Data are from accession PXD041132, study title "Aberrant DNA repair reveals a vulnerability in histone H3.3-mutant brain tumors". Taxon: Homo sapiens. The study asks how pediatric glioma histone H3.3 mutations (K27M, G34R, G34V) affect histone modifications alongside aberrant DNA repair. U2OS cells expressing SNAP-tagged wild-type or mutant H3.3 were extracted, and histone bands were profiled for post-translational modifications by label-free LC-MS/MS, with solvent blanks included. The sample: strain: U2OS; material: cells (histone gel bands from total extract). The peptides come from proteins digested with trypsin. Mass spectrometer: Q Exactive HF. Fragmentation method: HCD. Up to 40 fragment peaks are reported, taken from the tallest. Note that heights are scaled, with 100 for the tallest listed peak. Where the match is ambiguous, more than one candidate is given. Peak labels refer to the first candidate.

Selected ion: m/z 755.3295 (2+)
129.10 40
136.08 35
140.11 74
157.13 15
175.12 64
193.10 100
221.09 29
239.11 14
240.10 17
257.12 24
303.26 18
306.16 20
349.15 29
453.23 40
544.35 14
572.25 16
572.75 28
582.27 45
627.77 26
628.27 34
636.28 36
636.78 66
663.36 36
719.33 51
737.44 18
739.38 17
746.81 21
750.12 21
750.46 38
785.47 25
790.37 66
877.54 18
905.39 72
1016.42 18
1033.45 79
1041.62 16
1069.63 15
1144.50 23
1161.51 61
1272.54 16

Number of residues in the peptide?
12 residues in total.

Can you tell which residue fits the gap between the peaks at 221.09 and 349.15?
Subtraction gives 128.06, which matches the residue mass of glutamine (Q) (128.06).

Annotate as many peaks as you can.
175.12: y1 +R
306.16: y2 +M
453.23: y3 +F
582.27: y4 +E
719.33: y5 +H
790.37: y6 +A
905.39: y7 +D
1033.45: y8 +Q
1161.51: y9 +Q
221.09: b2 +GY
349.15: b3 +Q
1016.42: y8-17
572.25: y9-18^2
572.75: y9-17^2
1272.54: y10-17
636.28: y10-18^2
636.78: y10-17^2
193.10: a2
746.81: parent-17^2
257.12: int(QQ)
136.08: Imm-Y

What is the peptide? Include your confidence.
GYQQQDAHEFMR
Probability correct: 0.99
Lower-ranked matches: none close

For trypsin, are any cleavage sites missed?
None were missed.